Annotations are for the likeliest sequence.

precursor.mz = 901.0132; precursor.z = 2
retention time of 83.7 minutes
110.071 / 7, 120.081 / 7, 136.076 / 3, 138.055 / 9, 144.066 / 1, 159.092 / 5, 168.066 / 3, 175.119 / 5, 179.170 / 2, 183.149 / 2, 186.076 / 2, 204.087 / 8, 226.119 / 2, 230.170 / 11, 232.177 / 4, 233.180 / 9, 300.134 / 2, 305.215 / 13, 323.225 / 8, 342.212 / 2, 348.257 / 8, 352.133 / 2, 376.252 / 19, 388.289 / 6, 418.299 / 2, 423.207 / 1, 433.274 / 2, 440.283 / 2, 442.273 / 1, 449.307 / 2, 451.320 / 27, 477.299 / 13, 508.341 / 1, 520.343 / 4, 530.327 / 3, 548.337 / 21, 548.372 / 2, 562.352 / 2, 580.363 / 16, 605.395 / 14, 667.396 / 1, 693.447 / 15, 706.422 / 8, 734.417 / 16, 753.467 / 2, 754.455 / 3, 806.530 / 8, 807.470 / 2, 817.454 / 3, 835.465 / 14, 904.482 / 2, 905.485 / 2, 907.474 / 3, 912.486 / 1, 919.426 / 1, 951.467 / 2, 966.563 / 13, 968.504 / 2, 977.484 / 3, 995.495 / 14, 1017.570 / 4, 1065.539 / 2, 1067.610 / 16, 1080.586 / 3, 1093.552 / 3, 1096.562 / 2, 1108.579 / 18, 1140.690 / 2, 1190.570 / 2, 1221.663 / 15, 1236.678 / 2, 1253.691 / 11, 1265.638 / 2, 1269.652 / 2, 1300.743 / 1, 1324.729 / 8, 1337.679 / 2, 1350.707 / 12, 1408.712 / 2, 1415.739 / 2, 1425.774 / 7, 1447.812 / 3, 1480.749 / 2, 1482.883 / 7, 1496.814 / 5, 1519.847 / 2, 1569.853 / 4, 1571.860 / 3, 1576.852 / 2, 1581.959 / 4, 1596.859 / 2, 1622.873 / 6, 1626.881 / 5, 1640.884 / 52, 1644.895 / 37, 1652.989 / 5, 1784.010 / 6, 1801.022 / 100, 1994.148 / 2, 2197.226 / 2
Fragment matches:
451.320  y1
580.363  y2
693.447  y3
806.530  y4
966.563  y5
1067.610  y6
1253.691  y7
1324.729  y8
1425.774  y9
376.252  b1
477.299  b2
548.337  b3
734.417  b4
835.465  b5
995.495  b6
1108.579  b7
1221.663  b8
1350.707  b9
562.352  y2-H2O
530.327  b3-H2O
817.454  b5-H2O
977.484  b6-H2O
348.257  a1
449.307  a2
520.343  a3
706.422  a4
807.470  a5
1080.586  a7
1801.022  prec
159.092  imm(W)
305.215  tag ion
Top candidate: (+304.21)-ATAWTC(+57.02)LLEK(+304.21), probability 0.99
Modifications: a TMTpro tag on the N-terminus, carbamidomethylation on C6 and a TMTpro tag on K10 | Molecular formula: C69[13C]14H135N15[15N]4O22S | Theoretical neutral mass: 1800.0101 Da | Precursor error: +1.0 ppm | Intensity explained: 57% | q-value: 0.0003 | Order not shown by the fragments: none

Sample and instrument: Sample source (organism): Rattus norvegicus. Conditions of this sample: material: hippocampus; time: aged (70 weeks old at start); tmt mix: ethanol gavage and water gavage rats; fraction: 15. Protein cleavage by trypsin. MS used: Q Exactive HF.